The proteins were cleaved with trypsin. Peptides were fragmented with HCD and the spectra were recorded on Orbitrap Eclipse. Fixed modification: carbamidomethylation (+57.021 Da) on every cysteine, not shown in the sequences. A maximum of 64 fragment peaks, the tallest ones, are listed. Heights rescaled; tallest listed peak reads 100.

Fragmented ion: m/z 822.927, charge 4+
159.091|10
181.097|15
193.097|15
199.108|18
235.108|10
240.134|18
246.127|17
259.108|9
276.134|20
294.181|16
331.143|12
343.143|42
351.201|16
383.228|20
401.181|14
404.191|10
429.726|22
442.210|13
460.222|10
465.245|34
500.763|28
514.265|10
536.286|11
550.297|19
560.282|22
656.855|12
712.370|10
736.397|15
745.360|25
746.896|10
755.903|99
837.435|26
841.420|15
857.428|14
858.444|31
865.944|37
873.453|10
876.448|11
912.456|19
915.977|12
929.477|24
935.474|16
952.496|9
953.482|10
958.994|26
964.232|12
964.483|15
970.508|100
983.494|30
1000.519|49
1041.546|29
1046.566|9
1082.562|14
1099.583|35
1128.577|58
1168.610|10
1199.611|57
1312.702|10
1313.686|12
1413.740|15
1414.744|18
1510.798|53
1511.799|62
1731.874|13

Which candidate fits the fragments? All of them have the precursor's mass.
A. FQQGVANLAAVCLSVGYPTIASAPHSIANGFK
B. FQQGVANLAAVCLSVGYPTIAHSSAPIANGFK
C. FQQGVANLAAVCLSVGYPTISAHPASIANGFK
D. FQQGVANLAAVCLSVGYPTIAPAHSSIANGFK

A (FQQGVANLAAVCLSVGYPTIASAPHSIANGFK).

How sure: very high, 99%
Explained peaks: int PT-H2O at 181.097 | int PT at 199.108 | b2-NH3 at 259.108 | b2 at 276.134 | y2 at 294.181 | int AVC at 331.143 | y3 at 351.201 | int PTIA at 383.228 | b3 at 404.191 | int VCLS at 460.222 | y4 at 465.245 | y5 at 536.286 | b5 at 560.282 | y13²⁺ at 656.855 | y7 at 736.397 | b7 at 745.360 | y15-H2O²⁺ at 746.896 | y15²⁺ at 755.903 | y16²⁺ at 837.435 | b8-NH3 at 841.420 | y17-NH3²⁺ at 857.428 | b8 at 858.444 | y17²⁺ at 865.944 | y8 at 873.453 | b9-NH3 at 912.456 | b9 at 929.477 | y9-H2O at 952.496 | y9-NH3 at 953.482 | y19²⁺ at 958.994 | y9 at 970.508 | b10-NH3 at 983.494 | b10 at 1000.519 | y10 at 1041.546 | b11-NH3 at 1082.562 | b11 at 1099.583 | y11 at 1128.577 | y12 at 1199.611 | y13 at 1312.702 | y14 at 1413.740 | y28²⁺ at 1414.744 | y15 at 1510.798 | y15 iso1 at 1511.799